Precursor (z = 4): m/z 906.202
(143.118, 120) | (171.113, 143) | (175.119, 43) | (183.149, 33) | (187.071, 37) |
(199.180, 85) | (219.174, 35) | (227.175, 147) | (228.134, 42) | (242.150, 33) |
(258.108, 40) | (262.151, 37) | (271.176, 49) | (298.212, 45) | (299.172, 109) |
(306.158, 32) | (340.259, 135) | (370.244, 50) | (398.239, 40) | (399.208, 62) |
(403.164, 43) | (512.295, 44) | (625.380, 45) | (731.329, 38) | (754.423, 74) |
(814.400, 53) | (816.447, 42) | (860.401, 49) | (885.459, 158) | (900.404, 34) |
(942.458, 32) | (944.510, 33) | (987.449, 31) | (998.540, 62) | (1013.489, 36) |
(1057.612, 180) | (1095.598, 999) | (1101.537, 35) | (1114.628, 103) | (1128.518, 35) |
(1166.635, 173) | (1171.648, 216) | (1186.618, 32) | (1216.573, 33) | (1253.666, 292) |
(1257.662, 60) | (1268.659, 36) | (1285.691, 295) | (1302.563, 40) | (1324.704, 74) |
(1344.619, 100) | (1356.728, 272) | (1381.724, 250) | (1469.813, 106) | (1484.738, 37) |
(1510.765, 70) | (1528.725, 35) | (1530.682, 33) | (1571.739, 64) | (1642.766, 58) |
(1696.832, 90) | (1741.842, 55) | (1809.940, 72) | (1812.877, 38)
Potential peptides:
1. VAAGVLC(cam)ELAQDKEAADAIDAEGASAPLMELLHSR [99%]
PTMs: carbamidomethylation on C7 | Formula: C153H253N43O54S2 | Share of listed intensity explained: 59% | Bond coverage: 22 of 34 | Source protein: Junction plakoglobin (JUP, P14923) | Precursor neutral mass: 3620.779 Da | Residues whose order the peaks leave open: V1-A2, L6-E14, A15-D17, D20-A21
Annotation: a2 (143.118), b2 (171.113), y1 (175.119), int. AD (187.071), int. LL-28 (199.180), int. LL (227.175), int. AGV (228.134), b3 (242.150), int. AAD (258.108), y2 (262.151), a4 (271.176), b4 (299.172), a5 (370.244), b5 (398.239), y3 (399.208), int. LC(cam)E (403.164), y4 (512.295), y5 (625.380), y6 (754.423), y7 (885.459), y8 (998.540), y9 (1095.598), y10 (1166.635), y11 (1253.666), y12 (1324.704), y13 (1381.724), b14 (1484.738), y14 (1510.765), y16 (1696.832), b17 (1741.842), b18 (1812.877)

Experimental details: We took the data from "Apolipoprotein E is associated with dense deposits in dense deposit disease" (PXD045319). Sample origin: Homo sapiens. Proteolytic enzyme: trypsin.